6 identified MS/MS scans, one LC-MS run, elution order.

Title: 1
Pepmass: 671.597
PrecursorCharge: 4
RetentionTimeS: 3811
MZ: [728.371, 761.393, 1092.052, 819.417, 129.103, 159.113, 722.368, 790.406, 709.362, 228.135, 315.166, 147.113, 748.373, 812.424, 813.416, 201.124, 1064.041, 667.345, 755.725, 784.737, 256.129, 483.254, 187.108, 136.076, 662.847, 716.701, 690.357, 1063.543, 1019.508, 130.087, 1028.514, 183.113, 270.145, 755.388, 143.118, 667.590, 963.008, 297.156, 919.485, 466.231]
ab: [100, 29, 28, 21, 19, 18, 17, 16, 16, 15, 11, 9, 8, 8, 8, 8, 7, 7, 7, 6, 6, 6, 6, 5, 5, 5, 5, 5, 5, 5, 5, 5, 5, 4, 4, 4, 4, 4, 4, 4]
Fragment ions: {"y1 +K": 147.113, "y13++": 748.373, "y14++ +K": 812.424, "y16++ +TI": 919.485, "y17++ +S": 963.008, "y19+++ +GS": 690.357, "y20++ +G": 1063.543, "y20+++": 709.362, "y21++ +G": 1092.052, "y21+++": 728.371, "y22+++ +V": 761.393, "y23+++ +S": 790.406, "y24+++ +S": 819.417, "b3 +GGL": 228.135, "b4 +S": 315.166, "y1-H2O": 129.103, "y1-NH3": 130.087, "b4-H2O": 297.156, "b6-H2O": 483.254, "prec-NH3++++": 667.345, "internal SV-CO": 159.113, "internal LS-H2O": 183.113, "internal SV": 187.108, "internal LS": 201.124, "imm(Y)": 136.076, "prec-NH3++++ M+1": 667.590, "y20++ M+1": 1064.041}
Assignment: GGLSSVGGGSSTIKYTTTSSSSRKSYK
P(correct): 90%
Explained intensity: 82%
Residues the ladder does not order: G1-L3, G9-S10, T12-I13, Y15-Y26

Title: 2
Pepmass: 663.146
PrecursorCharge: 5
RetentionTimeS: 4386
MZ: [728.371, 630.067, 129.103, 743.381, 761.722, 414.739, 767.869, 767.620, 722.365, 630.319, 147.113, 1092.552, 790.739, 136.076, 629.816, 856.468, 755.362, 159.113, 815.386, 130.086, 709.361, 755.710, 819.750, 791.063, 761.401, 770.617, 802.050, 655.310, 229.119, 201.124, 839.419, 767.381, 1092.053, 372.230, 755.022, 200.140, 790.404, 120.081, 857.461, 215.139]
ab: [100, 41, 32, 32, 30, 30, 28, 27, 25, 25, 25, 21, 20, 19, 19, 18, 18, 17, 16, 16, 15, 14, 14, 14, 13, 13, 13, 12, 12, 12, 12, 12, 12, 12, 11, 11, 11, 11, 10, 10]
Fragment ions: {"y1 +K": 147.113, "y20+++": 709.361, "y21++ +G": 1092.053, "y21+++": 728.371, "y22+++ +V": 761.401, "y23+++ +S": 790.404, "b9": 743.381, "b10 +L": 856.468, "b25+++": 761.722, "b26+++ +S": 790.739, "b27+++ +S": 819.750, "y1-H2O": 129.103, "y1-NH3": 130.086, "internal LS": 201.124, "internal TI": 215.139, "imm(Y)": 136.076, "y21++ M+1": 1092.552}
Assignment: SSGRAIGGGLSSVGGGSSTIKYTTTSSSSRKSYK
P(correct): 90%
Explained intensity: 50%
Residues the ladder does not order: S1-G9, G15-T25, S28-Y33

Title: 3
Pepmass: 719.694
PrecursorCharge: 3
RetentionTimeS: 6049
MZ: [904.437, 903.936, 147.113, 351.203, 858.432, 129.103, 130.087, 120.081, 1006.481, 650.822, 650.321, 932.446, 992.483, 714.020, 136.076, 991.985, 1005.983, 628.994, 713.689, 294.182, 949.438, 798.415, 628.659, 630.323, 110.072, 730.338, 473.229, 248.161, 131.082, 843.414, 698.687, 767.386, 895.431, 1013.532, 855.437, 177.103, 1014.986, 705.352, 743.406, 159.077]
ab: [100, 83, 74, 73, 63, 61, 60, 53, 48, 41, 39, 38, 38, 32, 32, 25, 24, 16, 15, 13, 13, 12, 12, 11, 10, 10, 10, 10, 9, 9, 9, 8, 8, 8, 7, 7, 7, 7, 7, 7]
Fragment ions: {"y1 +K": 147.113, "y2 +F": 294.182, "y3 +G": 351.203, "y11++": 650.321, "y16+++": 628.659, "b2 +SA": 159.077, "b6": 630.323, "b7 +I": 743.406, "b8 +D": 858.432, "b16++": 903.936, "b17++ +G": 932.446, "b18++ +F": 1005.983, "y1-H2O": 129.103, "y1-NH3": 130.087, "y15-H2O++": 855.437, "b16-NH3++": 895.431, "a2": 131.082, "prec-H2O+++": 713.689, "prec-NH3+++": 714.020, "imm(F)": 120.081, "imm(Y)": 136.076, "y16+++ M+1": 628.994, "y11++ M+1": 650.822, "b16++ M+1": 904.437, "b18++ M+1": 1006.481}
Assignment: SADRTVIDYNGERTLDGFK
P(correct): 90%
Explained intensity: 84%
Protein match: Protein disulfide-isomerase (P4HB, P07237)
Residues the ladder does not order: S1-A2, R4-V6, Y9-D16

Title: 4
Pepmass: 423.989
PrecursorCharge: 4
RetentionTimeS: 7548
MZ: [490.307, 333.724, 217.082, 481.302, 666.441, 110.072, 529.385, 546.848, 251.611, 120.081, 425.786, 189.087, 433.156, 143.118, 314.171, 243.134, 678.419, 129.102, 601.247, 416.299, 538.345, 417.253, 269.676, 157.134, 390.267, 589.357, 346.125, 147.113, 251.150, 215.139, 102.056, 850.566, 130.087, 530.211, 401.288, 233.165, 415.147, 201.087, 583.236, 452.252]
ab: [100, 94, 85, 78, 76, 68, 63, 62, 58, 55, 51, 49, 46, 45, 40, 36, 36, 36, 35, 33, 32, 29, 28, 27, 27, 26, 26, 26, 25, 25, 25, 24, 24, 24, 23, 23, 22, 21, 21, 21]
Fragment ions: {"y1 +K": 147.113, "y3 +LR": 416.299, "y4 +L": 529.385, "y5 +H": 666.441, "y5++": 333.724, "y6++ +I": 390.267, "y7 +A": 850.566, "y7++": 425.786, "y8++ +E": 490.307, "y9++ +I": 546.848, "b2 +SE": 217.082, "b3 +E": 346.125, "b4 +S": 433.156, "b5 +P": 530.211, "b6 +A": 601.247, "y1-H2O": 129.102, "y1-NH3": 130.087, "y8-H2O++": 481.302, "b4-H2O": 415.147, "b6-H2O": 583.236, "a2": 189.087, "internal EA": 201.087, "internal IE-CO": 215.139, "internal IE": 243.134, "internal IH": 251.150, "internal AIE": 314.171, "imm(E)": 102.056, "imm(H)": 110.072}
Assignment: SEESPAIEAIHLLRK
P(correct): 99%
Explained intensity: 76%
Protein match: Delta-aminolevulinic acid dehydratase (ALAD, P13716)
Residues the ladder does not order: S1-E2, L13-R14

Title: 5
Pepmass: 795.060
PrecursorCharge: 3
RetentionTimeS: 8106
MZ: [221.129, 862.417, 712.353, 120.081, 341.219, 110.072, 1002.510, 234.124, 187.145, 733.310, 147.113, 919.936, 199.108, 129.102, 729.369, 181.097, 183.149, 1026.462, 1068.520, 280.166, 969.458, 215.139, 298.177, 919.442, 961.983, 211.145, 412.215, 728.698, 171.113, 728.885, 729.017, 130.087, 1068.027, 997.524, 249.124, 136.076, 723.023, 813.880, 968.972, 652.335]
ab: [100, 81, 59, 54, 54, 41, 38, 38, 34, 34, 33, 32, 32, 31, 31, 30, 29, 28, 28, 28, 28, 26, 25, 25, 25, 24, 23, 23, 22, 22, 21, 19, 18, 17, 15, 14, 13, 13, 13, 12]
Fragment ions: {"y3++ +RAD": 181.097, "y7": 733.310, "y10 +GHV": 1026.462, "y16++": 813.880, "y17++ +P": 862.417, "y18++ +N": 919.442, "y19++ +V": 968.972, "y21++ +PT": 1068.027, "y21+++": 712.353, "b2 +TF": 249.124, "a2": 221.129, "internal PTV-H2O": 280.166, "internal PTV": 298.177, "imm(H)": 110.072, "imm(F)": 120.081, "y18++ M+1": 919.936, "y21++ M+1": 1068.520}
Assignment: TFPTVNPTTGEVIGHVAEGDRAD
P(correct): 90%
Explained intensity: 51%
Protein match: Aldehyde dehydrogenase X, mitochondrial (ALDH1B1, P30837)
Residues the ladder does not order: T1-F2, P3-T4, T8-I13, G14-V16, A17-D20, R21-D23

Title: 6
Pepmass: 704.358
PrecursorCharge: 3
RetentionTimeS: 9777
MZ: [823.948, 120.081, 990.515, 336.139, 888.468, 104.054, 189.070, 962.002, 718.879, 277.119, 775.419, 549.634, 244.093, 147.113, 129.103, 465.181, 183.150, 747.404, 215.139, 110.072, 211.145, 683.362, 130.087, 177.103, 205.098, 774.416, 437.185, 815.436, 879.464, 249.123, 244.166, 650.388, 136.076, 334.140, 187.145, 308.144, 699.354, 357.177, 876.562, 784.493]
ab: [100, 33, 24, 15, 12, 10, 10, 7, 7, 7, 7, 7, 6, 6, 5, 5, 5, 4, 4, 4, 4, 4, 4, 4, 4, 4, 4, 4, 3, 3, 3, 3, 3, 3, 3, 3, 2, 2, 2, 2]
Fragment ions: {"y7": 747.404, "y12++": 683.362, "y13++ +A": 718.879, "y14++ +L": 775.419, "y15++ +P": 823.948, "y16++ +E": 888.468, "y17++ +F": 962.002, "y18++ +G": 990.515, "b2 +MG": 189.070, "b3 +F": 336.139, "b4 +E": 465.181, "y15-NH3++": 815.436, "y16-H2O++": 879.464, "a3": 308.144, "a4": 437.185, "internal GF-CO": 177.103, "internal PL-CO": 183.150, "internal GF": 205.098, "internal PL": 211.145, "internal FE-CO": 249.123, "internal FE": 277.119, "internal GFE": 334.140, "imm(M)": 104.054, "imm(F)": 120.081, "imm(Y)": 136.076}
Assignment: MGFEPLAYRGLETGSREVV
P(correct): 90%
Explained intensity: 83%
Protein match: 4-hydroxyphenylpyruvate dioxygenase (HPD, P32754)
Residues the ladder does not order: Y8-E12, T13-V19

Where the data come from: The sample under study is from Homo sapiens. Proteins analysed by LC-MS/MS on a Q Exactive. Recorded for this sample: method: Q Exactive, LC-MS/MS. Peptides were fragmented with HCD.